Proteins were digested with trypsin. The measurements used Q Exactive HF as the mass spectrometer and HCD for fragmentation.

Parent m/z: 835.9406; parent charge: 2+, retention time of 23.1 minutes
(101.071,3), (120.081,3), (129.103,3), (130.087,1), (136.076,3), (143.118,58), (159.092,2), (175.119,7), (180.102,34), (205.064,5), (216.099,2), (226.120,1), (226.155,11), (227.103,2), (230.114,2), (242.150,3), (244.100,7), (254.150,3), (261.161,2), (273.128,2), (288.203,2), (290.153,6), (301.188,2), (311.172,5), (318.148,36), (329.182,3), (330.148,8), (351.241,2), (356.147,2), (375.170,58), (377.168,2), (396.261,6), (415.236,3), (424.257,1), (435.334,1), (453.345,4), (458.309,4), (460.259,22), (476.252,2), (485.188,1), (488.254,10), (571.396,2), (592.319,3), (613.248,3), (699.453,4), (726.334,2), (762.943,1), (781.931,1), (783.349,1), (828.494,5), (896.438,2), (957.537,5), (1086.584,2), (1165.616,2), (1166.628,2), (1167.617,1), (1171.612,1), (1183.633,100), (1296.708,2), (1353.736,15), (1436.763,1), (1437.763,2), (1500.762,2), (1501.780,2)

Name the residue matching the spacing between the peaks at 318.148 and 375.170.
Observed difference: 57.022. Matching residue: glycine (G). Residue mass: 57.021.

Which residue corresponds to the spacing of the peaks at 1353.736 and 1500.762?
The gap comes to 147.026. The residue that fits is methionine (M) with oxidation, residue mass 147.035.

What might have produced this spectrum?
(+57.02)-IM(+15.99)GIPEEEQIGLLR (probable)

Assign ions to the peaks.
175.119	y1 +R
288.203	y2 +L
458.309	y4 +GL
571.396	y5 +I
699.453	y6 +Q
828.494	y7 +E
957.537	y8 +E
1086.584	y9 +E
1183.633	y10 +P
592.319	y10++
1296.708	y11 +I
1353.736	y12 +G
1500.762	y13 +M(+15.99)
318.148	b2 +(+57.02)-IM(+15.99)
375.170	b3 +G
488.254	b4 +I
1165.616	y10-H2O
254.150	b2-CH4SO
311.172	b3-CH4SO
424.257	b4-CH4SO
143.118	a1
290.153	a2
460.259	a4
205.064	int(M(+15.99)G)
227.103	int(PE)
242.150	int(QI)
356.147	int(PEE)
485.188	int(PEEE)
613.248	int(PEEEQ)
726.334	int(PEEEQI)
101.071	imm. Q
1166.628	y10-H2O 13C